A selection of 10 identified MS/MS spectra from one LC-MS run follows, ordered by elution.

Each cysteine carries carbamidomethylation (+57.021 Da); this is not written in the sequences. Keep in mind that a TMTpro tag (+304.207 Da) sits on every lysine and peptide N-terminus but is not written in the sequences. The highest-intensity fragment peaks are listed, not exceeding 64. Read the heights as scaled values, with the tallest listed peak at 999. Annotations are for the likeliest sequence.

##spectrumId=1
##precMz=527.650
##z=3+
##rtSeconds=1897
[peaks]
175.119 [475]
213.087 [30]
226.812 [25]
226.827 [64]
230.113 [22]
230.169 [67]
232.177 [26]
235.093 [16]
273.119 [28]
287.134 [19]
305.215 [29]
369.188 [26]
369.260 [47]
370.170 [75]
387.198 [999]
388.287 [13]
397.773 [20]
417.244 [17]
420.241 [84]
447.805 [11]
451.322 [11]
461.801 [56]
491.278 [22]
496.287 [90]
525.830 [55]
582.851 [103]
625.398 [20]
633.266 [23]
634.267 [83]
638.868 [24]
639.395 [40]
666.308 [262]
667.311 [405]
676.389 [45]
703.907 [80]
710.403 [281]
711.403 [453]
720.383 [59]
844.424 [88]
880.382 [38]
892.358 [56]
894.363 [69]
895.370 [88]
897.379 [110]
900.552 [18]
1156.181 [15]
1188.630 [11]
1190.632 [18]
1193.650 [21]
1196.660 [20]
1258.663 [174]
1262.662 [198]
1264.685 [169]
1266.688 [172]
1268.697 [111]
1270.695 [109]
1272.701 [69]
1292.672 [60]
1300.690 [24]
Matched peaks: {"y(1)+": 175.119, "b(5)++": 582.851, "y(7)+": 844.424, "b(3)++": 461.801, "b(4)++": 525.830, "b(1)++": 369.260, "b(6)++": 639.395, "intact tag": 305.215, "b(2)++": 397.773, "y(2)-NH3+": 287.134, "y(3)+": 417.244}
Peptide candidates:
  KGQQNLER	firm, 99%

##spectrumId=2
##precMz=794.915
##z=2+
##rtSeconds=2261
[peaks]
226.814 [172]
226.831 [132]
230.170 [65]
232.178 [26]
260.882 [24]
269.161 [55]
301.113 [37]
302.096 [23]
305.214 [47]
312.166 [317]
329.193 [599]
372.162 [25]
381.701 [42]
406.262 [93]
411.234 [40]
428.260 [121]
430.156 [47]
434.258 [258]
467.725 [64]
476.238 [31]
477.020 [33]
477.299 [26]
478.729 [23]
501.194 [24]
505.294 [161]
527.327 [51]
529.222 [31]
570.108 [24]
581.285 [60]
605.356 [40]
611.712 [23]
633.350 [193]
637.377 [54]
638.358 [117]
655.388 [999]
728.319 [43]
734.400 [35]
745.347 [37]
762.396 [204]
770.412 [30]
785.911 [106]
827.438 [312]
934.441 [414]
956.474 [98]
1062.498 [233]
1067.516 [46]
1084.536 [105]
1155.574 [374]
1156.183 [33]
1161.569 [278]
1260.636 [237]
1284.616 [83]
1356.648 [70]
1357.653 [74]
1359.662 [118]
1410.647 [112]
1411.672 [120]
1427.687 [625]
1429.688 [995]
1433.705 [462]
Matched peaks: {"y(6)+": 655.388, "y(3)+": 329.193, "b(6)+": 934.441, "y(11)+": 1155.574, "y(3)-NH3+": 312.166, "y(8)+": 827.438, "b(8)+": 1161.569, "b(1)+": 434.258, "b(9)+": 1260.636, "b(7)+": 1062.498, "b(4)+": 762.396, "b(3)+": 633.350, "b(2)+": 505.294, "y(4)+": 428.260, "y(6)-NH3+": 638.358, "precursor-H2O++": 785.911, "y(10)+": 1084.536, "y(9)+": 956.474, "a(1)+": 406.262, "y(5)+": 527.327, "intact tag": 305.214, "internal QEGD": 430.156, "y(10)-NH3+": 1067.516, "y(4)-NH3+": 411.234, "a(3)+": 605.356, "internal GDQ": 301.113, "a(4)+": 734.400, "y(7)+": 770.412, "a(2)+": 477.299, "internal EGD": 302.096}
Peptide candidates:
  EAQEGDQVVPGR	firm, 99%

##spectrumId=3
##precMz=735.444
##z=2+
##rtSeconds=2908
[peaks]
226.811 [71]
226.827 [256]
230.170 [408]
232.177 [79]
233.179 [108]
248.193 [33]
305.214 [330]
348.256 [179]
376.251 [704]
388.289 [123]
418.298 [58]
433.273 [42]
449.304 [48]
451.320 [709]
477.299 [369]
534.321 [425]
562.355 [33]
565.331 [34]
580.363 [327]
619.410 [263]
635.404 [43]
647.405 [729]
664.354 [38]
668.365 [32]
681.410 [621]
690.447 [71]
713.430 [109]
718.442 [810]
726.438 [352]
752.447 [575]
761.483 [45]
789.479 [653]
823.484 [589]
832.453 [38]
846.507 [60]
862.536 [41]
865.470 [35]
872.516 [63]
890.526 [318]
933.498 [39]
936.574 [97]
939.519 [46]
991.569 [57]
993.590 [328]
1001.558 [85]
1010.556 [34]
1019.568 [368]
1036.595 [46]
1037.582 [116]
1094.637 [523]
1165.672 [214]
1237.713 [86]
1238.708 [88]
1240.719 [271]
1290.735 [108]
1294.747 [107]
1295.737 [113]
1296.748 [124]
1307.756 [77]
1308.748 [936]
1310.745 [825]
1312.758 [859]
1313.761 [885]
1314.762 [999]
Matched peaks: {"b(5)+": 718.442, "b(4)+": 647.405, "y(1)+": 451.320, "b(1)+": 376.251, "b(6)+": 789.479, "y(3)+": 681.410, "y(5)+": 823.484, "y(4)+": 752.447, "y(8)+": 1094.637, "b(3)+": 534.321, "b(2)+": 477.299, "b(8)+": 1019.568, "precursor-H2O++": 726.438, "intact tag": 305.214, "y(7)+": 993.590, "y(2)+": 580.363, "b(7)+": 890.526, "a(4)+": 619.410, "a(1)+": 348.256, "y(6)+": 936.574, "b(8)-H2O+": 1001.558, "a(5)+": 690.447, "b(7)-H2O+": 872.516, "a(8)+": 991.569, "a(2)+": 449.304, "a(6)+": 761.483, "a(7)+": 862.536, "y(2)-H2O+": 562.355}
Peptide candidates:
  ATGLAATEK	firm, 99%

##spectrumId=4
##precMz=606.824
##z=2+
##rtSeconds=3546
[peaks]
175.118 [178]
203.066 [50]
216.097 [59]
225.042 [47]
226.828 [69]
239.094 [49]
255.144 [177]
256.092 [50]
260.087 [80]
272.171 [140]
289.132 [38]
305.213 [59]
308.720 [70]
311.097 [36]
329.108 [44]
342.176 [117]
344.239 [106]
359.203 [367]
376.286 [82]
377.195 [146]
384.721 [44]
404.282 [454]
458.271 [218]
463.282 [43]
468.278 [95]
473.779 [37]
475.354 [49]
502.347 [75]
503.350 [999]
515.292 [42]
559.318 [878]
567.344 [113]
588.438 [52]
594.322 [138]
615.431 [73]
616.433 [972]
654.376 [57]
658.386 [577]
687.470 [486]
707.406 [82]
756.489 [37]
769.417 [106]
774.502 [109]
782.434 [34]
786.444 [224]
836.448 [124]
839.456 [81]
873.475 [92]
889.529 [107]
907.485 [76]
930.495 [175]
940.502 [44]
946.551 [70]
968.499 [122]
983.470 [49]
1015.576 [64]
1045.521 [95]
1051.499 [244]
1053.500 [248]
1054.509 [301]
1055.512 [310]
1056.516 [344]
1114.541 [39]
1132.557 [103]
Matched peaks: {"y(1)+": 175.118, "y(3)+": 377.195, "b(3)+": 594.322, "b(5)+": 836.448, "b(4)+": 707.406, "b(6)+": 907.485, "intact tag": 305.213, "b(2)+": 463.282, "y(2)-NH3+": 289.132}
Peptide candidates:
  SAMLEAMR	good, 90%

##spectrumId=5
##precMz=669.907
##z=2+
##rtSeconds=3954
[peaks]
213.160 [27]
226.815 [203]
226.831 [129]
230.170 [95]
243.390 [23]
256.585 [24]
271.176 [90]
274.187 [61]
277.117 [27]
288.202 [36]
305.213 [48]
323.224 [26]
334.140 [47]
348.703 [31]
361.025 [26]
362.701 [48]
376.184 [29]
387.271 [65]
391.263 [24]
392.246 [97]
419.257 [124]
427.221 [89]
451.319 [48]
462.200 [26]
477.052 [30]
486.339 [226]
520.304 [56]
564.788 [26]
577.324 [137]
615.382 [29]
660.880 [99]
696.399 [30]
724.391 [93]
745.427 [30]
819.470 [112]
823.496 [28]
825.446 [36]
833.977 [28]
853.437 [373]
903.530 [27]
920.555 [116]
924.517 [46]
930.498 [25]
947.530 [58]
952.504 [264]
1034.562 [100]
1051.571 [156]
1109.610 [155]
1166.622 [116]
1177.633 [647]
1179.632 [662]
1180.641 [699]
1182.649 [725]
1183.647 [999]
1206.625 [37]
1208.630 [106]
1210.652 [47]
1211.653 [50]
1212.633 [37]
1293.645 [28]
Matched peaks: {"b(1)+": 419.257, "y(8)+": 920.555, "y(2)+": 274.187, "intact tag": 305.213, "b(5)+": 823.496, "y(8)-NH3+": 903.530, "a(1)+": 391.263}
Peptide candidates:
  NPPPLLEVR	good, 90%
Likely interfering peptide: SQGFEVVLR [z=2] - y(2)+ 288.202, y(3)+ 387.271, y(4)+ 486.339, b(2)+ 520.304, b(3)+ 577.324, y(5)+ 615.382, b(4)+ 724.391, y(7)+ 819.470, b(5)+ 853.437, y(8)+ 947.530, b(6)+ 952.504, b(7)+ 1051.571

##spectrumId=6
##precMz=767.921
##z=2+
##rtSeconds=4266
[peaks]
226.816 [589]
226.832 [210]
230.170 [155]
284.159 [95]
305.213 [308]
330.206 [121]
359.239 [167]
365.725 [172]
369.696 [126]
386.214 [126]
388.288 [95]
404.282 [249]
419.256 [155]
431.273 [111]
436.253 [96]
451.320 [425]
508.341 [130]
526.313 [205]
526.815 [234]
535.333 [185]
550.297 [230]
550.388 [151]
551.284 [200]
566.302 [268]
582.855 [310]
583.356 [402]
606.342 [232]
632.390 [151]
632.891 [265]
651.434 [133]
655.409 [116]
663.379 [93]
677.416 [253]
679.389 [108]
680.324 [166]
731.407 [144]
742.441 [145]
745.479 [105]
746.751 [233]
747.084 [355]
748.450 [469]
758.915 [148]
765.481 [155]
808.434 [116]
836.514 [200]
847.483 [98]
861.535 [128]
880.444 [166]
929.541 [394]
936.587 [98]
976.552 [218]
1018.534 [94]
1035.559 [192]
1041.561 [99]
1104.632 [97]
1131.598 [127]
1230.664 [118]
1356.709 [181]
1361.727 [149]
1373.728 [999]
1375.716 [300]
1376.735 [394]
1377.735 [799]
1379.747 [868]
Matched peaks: {"y(1)+": 451.320, "intact tag": 305.213, "y(7)++": 550.297, "b(2)+": 551.284, "b(5)+": 880.444, "b(3)+": 680.324, "y(5)-H2O++": 419.256, "precursor-H2O++": 758.915, "y(4)+": 742.441, "y(2)+": 508.341, "y(3)+": 655.409, "b(1)+": 436.253}
Peptide candidates:
  MDELSFGK	good, 90%
Likely interfering peptide: VSDLQETLIGR [z=2] - b(3)+ 606.342, b(5)+ 847.483, y(8)+ 929.541, y(10)+ 1131.598

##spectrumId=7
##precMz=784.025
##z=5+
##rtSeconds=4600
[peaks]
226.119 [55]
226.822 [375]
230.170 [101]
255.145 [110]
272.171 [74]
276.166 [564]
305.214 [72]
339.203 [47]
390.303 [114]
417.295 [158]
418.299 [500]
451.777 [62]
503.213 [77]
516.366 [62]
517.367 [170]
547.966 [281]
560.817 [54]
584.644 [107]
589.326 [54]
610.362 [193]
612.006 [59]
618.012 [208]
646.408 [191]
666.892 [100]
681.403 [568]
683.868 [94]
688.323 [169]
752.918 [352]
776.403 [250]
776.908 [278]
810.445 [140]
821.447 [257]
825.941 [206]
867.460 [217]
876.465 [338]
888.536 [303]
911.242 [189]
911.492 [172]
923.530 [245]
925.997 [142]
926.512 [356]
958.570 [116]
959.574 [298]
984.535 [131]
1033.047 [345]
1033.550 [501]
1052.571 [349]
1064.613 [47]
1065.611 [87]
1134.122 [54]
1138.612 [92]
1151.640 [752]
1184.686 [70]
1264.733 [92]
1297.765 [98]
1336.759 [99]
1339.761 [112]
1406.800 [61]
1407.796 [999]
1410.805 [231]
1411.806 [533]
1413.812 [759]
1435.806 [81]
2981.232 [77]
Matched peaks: {"y(2)+": 276.166, "b(17)++ iso1": 1033.550, "b(1)+": 418.299, "y(14)++": 926.512, "y(11)++": 752.918, "b(17)++": 1033.047, "b(14)++": 876.465, "y(12)+++": 547.966, "b(12)++ iso1": 776.908, "y(12)++": 821.447, "b(12)++": 776.403, "b(14)-H2O++": 867.460, "y(14)+++": 618.012, "b(13)++": 825.941, "y(6)+": 688.323, "b(15)++": 925.997, "a(1)+": 390.303, "y(9)++": 666.892, "y(4)-NH3+": 503.213, "intact tag": 305.214, "y(7)++": 560.817}
Peptide candidates:
  LGERDNISFGTGVTVVDPLHGDIVKPAEDTR	good, 90%
Likely interfering peptide: IVELEAPQLPR [z=2] - y(2)+ 272.171, b(2)+ 517.367, y(5)+ 610.362, b(3)+ 646.408, y(6)+ 681.403, y(7)+ 810.445, b(5)+ 888.536, y(8)+ 923.530, b(6)+ 959.574, y(9)+ 1052.571, y(10)+ 1151.640, b(8)+ 1184.686, b(9)+ 1297.765

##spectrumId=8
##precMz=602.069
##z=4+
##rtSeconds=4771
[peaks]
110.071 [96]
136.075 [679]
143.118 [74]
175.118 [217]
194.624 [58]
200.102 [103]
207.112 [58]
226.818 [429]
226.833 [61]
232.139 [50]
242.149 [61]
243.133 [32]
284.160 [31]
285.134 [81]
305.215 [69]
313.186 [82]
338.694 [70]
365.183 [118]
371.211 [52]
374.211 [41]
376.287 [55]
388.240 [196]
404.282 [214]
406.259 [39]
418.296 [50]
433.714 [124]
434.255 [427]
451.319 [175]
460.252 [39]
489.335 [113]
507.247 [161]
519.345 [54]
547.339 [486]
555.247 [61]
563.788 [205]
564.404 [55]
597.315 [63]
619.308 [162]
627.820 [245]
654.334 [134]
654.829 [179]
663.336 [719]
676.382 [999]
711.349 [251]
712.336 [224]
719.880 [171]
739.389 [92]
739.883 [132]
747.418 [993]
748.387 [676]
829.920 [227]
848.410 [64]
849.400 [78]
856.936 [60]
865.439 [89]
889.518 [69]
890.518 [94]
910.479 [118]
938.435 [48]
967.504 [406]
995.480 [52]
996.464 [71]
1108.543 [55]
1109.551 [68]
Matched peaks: {"b(3)+": 676.382, "b(4)+": 747.418, "y(11)++": 663.336, "immonium Y": 136.075, "y(13)++": 748.387, "b(2)+": 547.339, "b(1)+": 434.255, "b(6)+": 967.504, "y(6)-H2O+": 711.349, "y(10)++": 627.820, "y(14)++": 829.920, "y(6)-NH3+": 712.336, "y(1)+": 175.118, "y(9)++": 563.788, "y(3)+": 388.240, "y(11)-NH3++": 654.829, "y(12)++": 719.880, "y(10)-NH3++": 619.308, "y(8)++": 507.247, "y(11)-H2O++": 654.334, "y(13)-NH3++": 739.883, "y(7)++": 433.714, "b(5)+": 910.479, "y(6)++": 365.183, "internal AQ": 200.102, "immonium H": 110.071, "y(13)-H2O++": 739.389, "y(15)++": 865.439, "internal IAQ": 313.186, "internal FH": 285.134, "y(7)-NH3+": 849.400, "y(8)-NH3+": 996.464, "intact tag": 305.215, "y(9)-NH3+": 1109.551, "y(7)-H2O+": 848.410, "internal QI": 242.149, "internal PEDGR": 555.247, "y(3)++": 194.624, "a(2)+": 519.345, "y(8)-H2O+": 995.480, "y(3)-NH3+": 371.211, "internal AQIF": 460.252, "a(1)+": 406.259, "y(4)-H2O++": 243.133}
Peptide candidates:
  ELEAYGIAQIFHPEDGRR	firm, 99%

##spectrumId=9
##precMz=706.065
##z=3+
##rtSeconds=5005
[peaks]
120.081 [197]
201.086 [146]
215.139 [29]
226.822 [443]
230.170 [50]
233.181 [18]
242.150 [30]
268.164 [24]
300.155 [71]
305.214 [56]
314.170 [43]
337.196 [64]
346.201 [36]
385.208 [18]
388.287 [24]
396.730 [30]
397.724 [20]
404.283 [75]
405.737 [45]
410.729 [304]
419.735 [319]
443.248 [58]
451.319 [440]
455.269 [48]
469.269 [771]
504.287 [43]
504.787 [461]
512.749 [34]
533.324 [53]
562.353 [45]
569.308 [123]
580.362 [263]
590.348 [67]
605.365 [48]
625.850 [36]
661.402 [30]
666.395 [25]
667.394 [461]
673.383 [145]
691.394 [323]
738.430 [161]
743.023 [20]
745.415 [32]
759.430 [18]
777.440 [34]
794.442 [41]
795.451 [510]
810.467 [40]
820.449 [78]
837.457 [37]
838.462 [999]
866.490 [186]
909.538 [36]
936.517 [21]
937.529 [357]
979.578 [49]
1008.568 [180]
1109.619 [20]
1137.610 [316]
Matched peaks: {"b(5)+": 838.462, "y(5)+": 795.451, "y(3)+": 667.394, "y(1)+": 451.319, "b(6)+": 937.529, "b(4)+": 691.394, "b(8)+": 1137.610, "y(2)+": 580.362, "immonium F": 120.081, "y(6)+": 866.490, "b(7)+": 1008.568, "y(4)+": 738.430, "internal AE": 201.086, "b(4)-H2O+": 673.383, "b(5)-H2O+": 820.449, "b(1)+": 404.283, "internal VAE": 300.155, "b(3)+": 590.348, "intact tag": 305.214, "b(2)+": 533.324, "y(7)+": 979.578, "a(3)+": 562.353, "internal AEL": 314.170, "a(5)+": 810.467, "a(6)+": 909.538, "y(5)-H2O+": 777.440, "internal LAG": 242.150, "a(8)+": 1109.619, "internal AELA": 385.208}
Peptide candidates:
  VEGTFVAELAGASEK	firm, 99%

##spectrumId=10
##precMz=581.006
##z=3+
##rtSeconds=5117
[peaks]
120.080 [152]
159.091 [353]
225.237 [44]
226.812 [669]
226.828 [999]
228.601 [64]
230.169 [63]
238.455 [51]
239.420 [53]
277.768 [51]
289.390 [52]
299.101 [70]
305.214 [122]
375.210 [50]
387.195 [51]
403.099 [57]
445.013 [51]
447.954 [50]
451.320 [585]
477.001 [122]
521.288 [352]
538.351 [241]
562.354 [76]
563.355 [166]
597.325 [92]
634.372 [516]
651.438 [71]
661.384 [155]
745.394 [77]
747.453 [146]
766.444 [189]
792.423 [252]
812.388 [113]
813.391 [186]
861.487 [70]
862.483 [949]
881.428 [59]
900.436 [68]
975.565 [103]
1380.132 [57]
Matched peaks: {"b(5)+": 862.483, "y(1)+": 451.320, "b(3)+": 634.372, "immonium W": 159.091, "b(2)+": 521.288, "y(3)+": 766.444, "b(4)+": 747.453, "intact tag": 305.214, "b(6)+": 975.565, "y(2)-H2O+": 562.354, "y(3)-NH3++": 375.210}
Peptide candidates:
  TDIIDIWEK	firm, 99%

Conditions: This sample is of Bdellovibrio bacteriovorus HD100 origin. The study measures the proteome of the predatory bacterium Bdellovibrio bacteriovorus HD100 across its whole predatory life cycle on Escherichia coli K-12 MG1655 prey, sampling from 15 min to 7 h after mixing, plus attack-phase predator and prey-only controls. Each biological replicate (five in total) was TMTpro 18-plex labelled with a pooled reference, then fractionated at high pH before LC-MS/MS. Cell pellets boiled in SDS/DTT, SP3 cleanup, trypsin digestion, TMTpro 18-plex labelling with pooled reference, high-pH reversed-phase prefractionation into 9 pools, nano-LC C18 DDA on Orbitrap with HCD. The proteins had been digested by trypsin. Mass spectrometer used: Orbitrap Fusion Lumos.